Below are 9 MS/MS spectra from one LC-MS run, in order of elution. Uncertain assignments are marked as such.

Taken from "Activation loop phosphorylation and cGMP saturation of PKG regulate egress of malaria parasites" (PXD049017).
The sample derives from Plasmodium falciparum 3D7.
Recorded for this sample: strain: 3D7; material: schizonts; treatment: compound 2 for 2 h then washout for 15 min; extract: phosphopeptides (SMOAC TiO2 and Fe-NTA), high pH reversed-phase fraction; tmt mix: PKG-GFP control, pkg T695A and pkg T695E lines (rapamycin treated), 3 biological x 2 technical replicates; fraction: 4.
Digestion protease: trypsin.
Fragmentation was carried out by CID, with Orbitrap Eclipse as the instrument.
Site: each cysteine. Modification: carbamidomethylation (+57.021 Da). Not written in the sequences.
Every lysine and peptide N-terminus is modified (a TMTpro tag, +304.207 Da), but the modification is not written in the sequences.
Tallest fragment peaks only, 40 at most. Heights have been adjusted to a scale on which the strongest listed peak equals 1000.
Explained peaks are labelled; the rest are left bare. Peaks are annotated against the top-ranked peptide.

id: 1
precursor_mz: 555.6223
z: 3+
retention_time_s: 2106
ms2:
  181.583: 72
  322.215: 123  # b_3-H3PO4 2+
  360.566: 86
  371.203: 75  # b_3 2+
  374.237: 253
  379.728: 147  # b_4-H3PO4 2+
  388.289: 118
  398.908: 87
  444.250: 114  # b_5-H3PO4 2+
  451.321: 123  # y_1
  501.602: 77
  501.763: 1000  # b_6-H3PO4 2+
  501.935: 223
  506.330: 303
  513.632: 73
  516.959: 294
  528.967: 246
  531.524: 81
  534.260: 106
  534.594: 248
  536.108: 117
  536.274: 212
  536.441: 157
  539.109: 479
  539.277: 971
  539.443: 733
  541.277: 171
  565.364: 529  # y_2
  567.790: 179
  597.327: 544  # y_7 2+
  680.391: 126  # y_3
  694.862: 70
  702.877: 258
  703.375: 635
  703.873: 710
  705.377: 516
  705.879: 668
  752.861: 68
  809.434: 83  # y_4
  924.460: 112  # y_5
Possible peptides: {"S[+79.9663]LRDEDNK": 0.99}
Precursor error: +1.4 ppm
Bond coverage: 6 of 7
Order not fixed by the main ion series: L2-R3

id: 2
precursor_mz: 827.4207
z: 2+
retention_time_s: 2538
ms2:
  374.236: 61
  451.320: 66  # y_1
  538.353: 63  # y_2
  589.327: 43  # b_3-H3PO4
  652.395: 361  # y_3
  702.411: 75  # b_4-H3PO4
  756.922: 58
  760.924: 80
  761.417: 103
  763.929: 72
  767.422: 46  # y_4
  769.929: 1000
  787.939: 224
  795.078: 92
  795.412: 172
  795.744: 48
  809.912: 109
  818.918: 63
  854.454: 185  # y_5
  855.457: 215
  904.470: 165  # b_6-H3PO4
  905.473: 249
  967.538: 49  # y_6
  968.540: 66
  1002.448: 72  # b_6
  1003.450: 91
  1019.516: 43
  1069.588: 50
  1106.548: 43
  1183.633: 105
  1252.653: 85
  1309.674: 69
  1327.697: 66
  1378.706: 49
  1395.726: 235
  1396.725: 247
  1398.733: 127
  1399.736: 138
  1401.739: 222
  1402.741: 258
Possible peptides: {"S[+79.9663]NTISDNSK": 0.85, "SNT[+79.9663]ISDNSK": 0.15}
Localization is not certain.
Precursor error: +0.0 ppm
Bond coverage: 6 of 8
Order not fixed by the main ion series: S1-T3

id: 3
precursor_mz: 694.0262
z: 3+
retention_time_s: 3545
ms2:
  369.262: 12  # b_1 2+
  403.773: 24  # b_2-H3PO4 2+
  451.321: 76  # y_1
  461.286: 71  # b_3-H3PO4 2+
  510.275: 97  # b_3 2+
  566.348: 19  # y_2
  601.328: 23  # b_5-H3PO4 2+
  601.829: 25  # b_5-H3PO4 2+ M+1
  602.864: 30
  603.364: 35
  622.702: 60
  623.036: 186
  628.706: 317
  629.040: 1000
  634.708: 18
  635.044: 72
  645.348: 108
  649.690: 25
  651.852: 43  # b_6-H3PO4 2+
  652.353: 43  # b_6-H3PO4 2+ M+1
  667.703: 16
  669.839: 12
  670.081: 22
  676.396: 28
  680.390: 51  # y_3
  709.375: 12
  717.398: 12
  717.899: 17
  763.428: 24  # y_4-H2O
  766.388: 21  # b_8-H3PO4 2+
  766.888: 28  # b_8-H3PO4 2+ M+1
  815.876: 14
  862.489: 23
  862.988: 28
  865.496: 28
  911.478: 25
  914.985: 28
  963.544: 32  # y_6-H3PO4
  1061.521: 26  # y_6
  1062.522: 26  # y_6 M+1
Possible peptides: {"KS[+79.9663]DS[+79.9663]LTNDK": 0.70, "KS[+79.9663]DSLT[+79.9663]NDK": 0.30}
Localization is not certain.

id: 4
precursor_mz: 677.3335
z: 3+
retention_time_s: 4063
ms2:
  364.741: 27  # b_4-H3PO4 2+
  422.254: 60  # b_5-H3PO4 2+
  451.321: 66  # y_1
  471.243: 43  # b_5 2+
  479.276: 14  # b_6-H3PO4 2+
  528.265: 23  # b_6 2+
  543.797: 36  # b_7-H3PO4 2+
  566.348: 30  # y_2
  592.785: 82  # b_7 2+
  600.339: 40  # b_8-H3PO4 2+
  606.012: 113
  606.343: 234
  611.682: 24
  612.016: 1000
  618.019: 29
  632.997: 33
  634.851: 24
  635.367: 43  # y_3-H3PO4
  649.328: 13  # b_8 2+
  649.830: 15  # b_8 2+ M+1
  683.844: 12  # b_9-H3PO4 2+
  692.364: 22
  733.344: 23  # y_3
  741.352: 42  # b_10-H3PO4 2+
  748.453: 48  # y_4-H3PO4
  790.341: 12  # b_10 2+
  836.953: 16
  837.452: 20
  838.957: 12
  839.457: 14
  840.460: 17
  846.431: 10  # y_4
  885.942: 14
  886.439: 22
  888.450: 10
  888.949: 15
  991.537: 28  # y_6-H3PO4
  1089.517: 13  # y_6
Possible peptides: {"VRVS[+79.9663]DNELS[+79.9663]DK": 0.99}
Precursor error: +0.4 ppm
Bond coverage: 6 of 10
Order not fixed by the main ion series: V1-D5

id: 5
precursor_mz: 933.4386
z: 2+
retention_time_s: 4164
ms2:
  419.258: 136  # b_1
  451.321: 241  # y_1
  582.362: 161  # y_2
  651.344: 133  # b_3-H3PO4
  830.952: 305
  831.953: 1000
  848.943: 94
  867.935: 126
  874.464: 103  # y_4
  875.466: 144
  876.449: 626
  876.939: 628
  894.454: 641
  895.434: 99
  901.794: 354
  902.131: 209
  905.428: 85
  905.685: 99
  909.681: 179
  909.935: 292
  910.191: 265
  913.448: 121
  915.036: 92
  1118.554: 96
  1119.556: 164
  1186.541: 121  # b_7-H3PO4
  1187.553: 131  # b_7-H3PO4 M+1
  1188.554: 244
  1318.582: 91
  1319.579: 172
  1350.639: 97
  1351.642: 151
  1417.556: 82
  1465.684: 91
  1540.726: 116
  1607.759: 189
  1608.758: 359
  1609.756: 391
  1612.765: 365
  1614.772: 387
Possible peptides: {"NYS[+79.9663]NEYEMK": 0.90}
Precursor error: +3.4 ppm
Bond coverage: 4 of 8
Order not fixed by the main ion series: Y2-E5, Y6-E7

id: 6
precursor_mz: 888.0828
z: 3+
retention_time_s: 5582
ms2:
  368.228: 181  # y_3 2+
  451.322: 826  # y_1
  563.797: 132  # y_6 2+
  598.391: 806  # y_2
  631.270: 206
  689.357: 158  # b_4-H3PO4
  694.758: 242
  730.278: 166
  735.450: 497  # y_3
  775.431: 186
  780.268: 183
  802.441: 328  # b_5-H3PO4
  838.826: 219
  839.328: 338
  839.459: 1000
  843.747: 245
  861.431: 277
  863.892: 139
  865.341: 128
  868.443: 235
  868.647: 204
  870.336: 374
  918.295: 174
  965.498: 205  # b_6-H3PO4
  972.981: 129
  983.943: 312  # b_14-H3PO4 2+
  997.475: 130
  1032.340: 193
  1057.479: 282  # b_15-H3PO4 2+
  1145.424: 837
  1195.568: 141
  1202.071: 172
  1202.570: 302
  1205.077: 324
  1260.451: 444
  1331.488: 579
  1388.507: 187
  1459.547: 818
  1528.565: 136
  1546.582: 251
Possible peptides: {"S[+79.9663]SNNIYTNEEDEFHFK": 0.55, "SS[+79.9663]NNIYTNEEDEFHFK": 0.35}
Localization is not certain.

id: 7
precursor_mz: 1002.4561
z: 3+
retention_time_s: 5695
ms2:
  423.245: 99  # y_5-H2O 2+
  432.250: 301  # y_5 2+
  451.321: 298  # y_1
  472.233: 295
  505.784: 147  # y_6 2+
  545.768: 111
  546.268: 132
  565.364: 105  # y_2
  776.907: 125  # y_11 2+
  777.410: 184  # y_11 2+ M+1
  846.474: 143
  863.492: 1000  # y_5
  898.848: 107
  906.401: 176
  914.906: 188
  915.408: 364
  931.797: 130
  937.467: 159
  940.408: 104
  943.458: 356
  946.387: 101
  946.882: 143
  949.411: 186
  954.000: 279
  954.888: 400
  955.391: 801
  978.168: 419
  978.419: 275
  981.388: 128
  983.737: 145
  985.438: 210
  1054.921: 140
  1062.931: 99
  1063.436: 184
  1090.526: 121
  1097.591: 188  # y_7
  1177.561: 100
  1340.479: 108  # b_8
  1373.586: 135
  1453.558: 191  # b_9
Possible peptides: {"NTS[+79.9663]NDS[+79.9663]EQINNNLSFPNSNK": 0.35, "NT[+79.9663]SNDS[+79.9663]EQINNNLSFPNSNK": 0.25, "NT[+79.9663]S[+79.9663]NDSEQINNNLSFPNSNK": 0.10, "NTSNDS[+79.9663]EQINNNLSFPNS[+79.9663]NK": 0.05, "anything else": 0.25}
Localization is not certain.

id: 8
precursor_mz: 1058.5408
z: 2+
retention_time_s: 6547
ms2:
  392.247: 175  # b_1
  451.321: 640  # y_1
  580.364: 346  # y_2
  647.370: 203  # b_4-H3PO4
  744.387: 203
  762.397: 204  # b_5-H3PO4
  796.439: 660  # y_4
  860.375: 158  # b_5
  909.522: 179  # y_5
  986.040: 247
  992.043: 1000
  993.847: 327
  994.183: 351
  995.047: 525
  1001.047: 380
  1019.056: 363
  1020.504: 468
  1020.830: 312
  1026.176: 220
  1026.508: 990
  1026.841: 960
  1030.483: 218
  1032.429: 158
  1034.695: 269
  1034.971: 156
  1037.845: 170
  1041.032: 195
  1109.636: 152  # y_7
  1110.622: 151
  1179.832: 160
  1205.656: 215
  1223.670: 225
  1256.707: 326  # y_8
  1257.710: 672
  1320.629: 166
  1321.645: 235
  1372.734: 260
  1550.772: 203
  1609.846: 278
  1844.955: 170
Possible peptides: {"SSS[+79.9663]VDFSLISEEK": 0.55, "SS[+79.9663]SVDFSLISEEK": 0.40}
Localization is not certain.

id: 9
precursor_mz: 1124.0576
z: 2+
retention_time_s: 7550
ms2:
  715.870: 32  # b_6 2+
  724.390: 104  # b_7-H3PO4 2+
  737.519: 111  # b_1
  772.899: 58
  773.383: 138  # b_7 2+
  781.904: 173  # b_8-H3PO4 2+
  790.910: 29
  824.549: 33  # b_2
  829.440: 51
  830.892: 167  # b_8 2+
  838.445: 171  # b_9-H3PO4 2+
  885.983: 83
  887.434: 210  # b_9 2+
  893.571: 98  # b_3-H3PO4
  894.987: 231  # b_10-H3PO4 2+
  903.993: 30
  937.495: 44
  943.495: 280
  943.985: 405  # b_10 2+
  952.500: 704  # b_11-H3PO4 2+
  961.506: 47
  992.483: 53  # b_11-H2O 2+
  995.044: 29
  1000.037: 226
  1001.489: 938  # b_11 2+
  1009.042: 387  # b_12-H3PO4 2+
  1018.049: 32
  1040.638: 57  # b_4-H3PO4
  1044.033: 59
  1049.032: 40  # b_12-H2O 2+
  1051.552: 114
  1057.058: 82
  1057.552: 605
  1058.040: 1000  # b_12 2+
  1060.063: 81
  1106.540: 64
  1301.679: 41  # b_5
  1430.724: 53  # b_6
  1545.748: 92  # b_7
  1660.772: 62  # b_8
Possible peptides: {"KSS[+79.9663]FYEDDLLDIN": 0.95}
Precursor error: +0.1 ppm
Bond coverage: 10 of 12
Order not fixed by the main ion series: S3-Y5